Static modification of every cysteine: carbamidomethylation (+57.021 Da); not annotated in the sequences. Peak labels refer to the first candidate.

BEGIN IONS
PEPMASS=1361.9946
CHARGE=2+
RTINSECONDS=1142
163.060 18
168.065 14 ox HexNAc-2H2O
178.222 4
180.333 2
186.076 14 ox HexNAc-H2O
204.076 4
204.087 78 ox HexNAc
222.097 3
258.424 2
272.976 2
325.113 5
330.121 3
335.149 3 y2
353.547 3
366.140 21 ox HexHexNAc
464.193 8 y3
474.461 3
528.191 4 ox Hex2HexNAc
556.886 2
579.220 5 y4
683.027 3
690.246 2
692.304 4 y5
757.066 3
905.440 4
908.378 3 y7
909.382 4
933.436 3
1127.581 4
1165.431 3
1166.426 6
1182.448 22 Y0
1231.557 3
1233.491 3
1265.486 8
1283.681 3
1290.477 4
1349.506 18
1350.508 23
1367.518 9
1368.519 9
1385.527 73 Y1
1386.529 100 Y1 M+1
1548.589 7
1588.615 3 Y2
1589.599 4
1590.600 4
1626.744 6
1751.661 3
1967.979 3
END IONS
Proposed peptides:
1. N[Glycan:HexNAc2Hex7]CTDIDECR, 90%
Precursor error: +0.7 ppm; Neutral mass: 2721.975 Da

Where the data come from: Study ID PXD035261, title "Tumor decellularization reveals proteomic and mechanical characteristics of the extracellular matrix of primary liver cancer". The sample comes from Homo sapiens. Proteolysis: trypsin. How were the spectra acquired? On Orbitrap Fusion Lumos, using HCD.